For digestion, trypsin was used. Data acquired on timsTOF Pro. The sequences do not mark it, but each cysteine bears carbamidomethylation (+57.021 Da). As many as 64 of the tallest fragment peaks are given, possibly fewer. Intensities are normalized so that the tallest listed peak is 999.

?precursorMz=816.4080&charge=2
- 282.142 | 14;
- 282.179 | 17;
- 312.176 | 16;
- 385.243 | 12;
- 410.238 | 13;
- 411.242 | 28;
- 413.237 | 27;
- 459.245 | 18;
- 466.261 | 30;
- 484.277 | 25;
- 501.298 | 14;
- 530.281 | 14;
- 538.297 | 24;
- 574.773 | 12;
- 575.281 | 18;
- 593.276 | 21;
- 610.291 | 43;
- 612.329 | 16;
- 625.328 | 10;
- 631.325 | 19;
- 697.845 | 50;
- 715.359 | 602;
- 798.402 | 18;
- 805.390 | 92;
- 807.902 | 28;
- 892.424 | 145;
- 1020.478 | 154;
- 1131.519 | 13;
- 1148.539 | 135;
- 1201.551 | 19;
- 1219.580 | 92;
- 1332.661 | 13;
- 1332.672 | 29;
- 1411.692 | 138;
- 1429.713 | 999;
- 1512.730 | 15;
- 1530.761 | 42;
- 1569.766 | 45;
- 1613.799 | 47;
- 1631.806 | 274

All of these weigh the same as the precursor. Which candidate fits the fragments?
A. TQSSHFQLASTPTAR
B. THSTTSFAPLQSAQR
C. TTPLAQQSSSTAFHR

TTPLAQQSSSTAFHR, candidate C.

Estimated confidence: secure
Peak annotations: y2 312.18; y3 459.25; y4 530.28; y5 631.33; y7 805.39; y8 892.42; y9 1020.48; y10 1148.54; y10++ 574.77; y11 1219.58; y11++ 610.29; y12 1332.66; y13 1429.71; y13++ 715.36; y14 1530.76; b4 413.24; b5 484.28; b6 612.33; y10-NH3 1131.52; y13-H2O 1411.69; b3-H2O 282.14; b5-H2O 466.26; a4 385.24; parent-NH3++ 807.90; parent 1631.81; internal-PLA 282.18; internal-PLAQ 410.24; internal-PLAQQ 538.30; internal-PLAQQS 625.33